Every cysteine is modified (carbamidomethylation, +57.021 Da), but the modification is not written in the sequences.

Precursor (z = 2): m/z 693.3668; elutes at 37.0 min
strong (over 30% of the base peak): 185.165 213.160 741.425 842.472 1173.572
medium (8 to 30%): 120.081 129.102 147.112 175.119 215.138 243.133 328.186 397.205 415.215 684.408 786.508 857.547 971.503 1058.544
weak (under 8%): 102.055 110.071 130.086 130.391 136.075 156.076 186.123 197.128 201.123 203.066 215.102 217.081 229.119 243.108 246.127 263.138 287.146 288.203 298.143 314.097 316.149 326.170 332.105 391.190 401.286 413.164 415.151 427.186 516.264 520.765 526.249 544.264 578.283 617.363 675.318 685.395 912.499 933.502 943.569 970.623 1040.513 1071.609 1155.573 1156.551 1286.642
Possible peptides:
  VIDSETGPGEILR 99%
Chemical formula: C59H100N16O22
Mass error: -0.5 ppm
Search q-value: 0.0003
Protein: Cartilage oligomeric matrix protein (PSYICH_LOCUS14746, A0A9P0D3E7)
Position in protein: 930-942
Measured neutral mass: 1384.719 Da
Ion assignments:
immonium E: 102.055
y1: 175.119
a2: 185.165
internal-ID-CO: 201.123
internal-DS: 203.066
b2: 213.160
internal-EI-CO: 215.138
internal-SE: 217.081
internal-ID: 229.119
internal-EI: 243.133
y2: 288.203
internal-IDS: 316.149
b3: 328.186
b4-H2O: 397.205
y3: 401.286
b4: 415.215
a5: 516.264
y10-H2O(2+): 520.765
b5-H2O: 526.249
b5: 544.264
y11-H2O(2+): 578.283
y6: 684.408
y7: 741.425
y8: 842.472
y9: 971.503
y10: 1058.544
y11-H2O: 1155.573
y11-NH3: 1156.551
y11: 1173.572
y12: 1286.642

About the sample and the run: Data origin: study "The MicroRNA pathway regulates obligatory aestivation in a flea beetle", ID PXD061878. The sample originates from Psylliodes chrysocephalus. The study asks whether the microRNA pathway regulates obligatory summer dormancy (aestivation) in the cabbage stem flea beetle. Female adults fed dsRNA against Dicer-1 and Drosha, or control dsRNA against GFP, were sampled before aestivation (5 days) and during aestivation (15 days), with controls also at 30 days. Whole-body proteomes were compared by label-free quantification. Sample details: material: whole body, adult females (pool of 4). enzyme=trypsin. Measured on Q Exactive (HCD).